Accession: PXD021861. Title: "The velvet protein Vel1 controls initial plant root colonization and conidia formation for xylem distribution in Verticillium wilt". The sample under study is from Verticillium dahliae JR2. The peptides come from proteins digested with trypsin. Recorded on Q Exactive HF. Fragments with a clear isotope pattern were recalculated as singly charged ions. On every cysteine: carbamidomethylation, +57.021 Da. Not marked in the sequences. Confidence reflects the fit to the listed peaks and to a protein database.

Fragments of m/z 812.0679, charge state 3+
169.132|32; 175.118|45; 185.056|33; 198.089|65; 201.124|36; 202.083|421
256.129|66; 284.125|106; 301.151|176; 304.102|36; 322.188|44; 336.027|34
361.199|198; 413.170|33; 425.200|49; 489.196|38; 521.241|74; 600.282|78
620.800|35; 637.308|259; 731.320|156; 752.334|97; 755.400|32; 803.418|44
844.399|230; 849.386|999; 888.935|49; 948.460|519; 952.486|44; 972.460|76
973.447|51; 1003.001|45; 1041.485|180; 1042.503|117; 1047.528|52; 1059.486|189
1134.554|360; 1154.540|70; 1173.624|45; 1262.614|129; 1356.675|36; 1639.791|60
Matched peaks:
175.118 y1
361.199 y2
637.308 y4
752.334 y5
849.386 y6
425.200 y6^2
948.460 y7
1047.528 y8
1134.554 y9
1262.614 y10
322.188 b3
600.282 b5
731.320 b6
844.399 b7
972.460 b8
1059.486 b9
1041.485 b9-H2O
521.241 b9-H2O^2
201.124 internal SI
489.196 internal PDFE
Shortlist:
* ALHYDMLQSIQSVVPDFEWR (99%)
Calculated mass: 2433.1787 Da | Share of listed intensity explained: 70% | Bond coverage: 15 of 19 | Taxon: Verticillium dahliae | Precursor neutral mass: 2433.182 Da | Order not shown by the fragments: A1-H3, Y4-D5, F17-E18